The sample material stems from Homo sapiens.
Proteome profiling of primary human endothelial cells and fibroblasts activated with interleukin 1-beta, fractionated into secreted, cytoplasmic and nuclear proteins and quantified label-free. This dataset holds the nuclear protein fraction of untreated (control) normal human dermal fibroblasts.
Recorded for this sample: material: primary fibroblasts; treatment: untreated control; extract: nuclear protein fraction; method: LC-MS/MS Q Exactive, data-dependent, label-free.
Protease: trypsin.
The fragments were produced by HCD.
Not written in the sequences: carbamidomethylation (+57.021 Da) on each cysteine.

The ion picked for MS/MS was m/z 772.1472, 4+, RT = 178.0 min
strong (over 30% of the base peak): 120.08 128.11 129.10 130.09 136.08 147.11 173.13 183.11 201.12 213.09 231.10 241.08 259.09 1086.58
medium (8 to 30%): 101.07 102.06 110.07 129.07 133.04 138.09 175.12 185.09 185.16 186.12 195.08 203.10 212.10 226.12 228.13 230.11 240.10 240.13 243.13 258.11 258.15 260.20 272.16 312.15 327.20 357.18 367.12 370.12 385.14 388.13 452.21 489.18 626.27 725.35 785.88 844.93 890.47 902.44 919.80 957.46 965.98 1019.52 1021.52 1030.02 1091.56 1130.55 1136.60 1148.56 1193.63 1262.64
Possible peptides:
1) VTEEEINVLKQDLQNALEESERNKEK	0.90
Mods: none; Formula: C129H217N37O50; Theoretical neutral mass: 3084.5575 Da; Precursor error: +0.7 ppm; Matched intensity: 46%; Bond coverage: 8 of 25; Protein: Ankycorbin (RAI14, Q9P0K7); Protein's organism: Homo sapiens
Matched peaks: imm(Q) = 101.07 | imm(E) = 102.06 | y1-18 = 129.10 | y1-17 = 130.09 | y1 = 147.11 | a2 = 173.13 | b2-18 = 183.11 | b2 = 201.12 | y2-18 = 258.15 | b3-18 = 312.15 | int(INV) = 327.20 | int(EIN) = 357.18 | int(EEE-18) = 370.12 | int(EEE) = 388.13 | int(TEEE) = 489.18 | y7 = 890.47 | y16-17^2+ = 957.46 | y16^2+ = 965.98 | y8 = 1019.52 | y17-17^2+ = 1021.52 | y17^2+ = 1030.02 | y18^2+ = 1086.58 | y9-18 = 1130.55 | y9 = 1148.56